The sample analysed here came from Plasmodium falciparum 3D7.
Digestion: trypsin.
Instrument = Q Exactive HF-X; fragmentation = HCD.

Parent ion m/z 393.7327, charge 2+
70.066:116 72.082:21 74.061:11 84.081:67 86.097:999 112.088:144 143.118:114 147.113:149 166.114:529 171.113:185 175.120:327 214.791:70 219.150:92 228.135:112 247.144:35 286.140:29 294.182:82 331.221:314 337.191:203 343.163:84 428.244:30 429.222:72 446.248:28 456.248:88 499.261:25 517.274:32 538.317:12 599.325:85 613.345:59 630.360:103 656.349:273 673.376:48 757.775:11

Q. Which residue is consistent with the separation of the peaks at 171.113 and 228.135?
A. The separation is 57.022, consistent with glycine (G) at residue mass 57.021.

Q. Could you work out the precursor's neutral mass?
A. In daltons, 785.451, from (m/z − 1.00728) × 2.

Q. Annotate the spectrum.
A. Imm-L/I 86.097; Imm-R-NH3 112.088; a2 143.118; b2 171.113; y1 175.120; b3 228.135; internal GID 286.140; y2 331.221; y6(2+) 337.191; internal GGID 343.163; y3-NH3 429.222; y3 446.248; b5 456.248; y5-NH3 599.325; y6-NH3 656.349; y6 673.376

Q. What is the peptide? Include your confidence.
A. LGGIDRR
Confidence in the match: 0.99

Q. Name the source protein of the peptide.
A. Elongation factor 1-alpha (PF3D7_1357000, Q8I0P6), residues 31 to 37.

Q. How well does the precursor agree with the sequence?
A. Against the calculated m/z of 393.7327, the error is +0.1 ppm.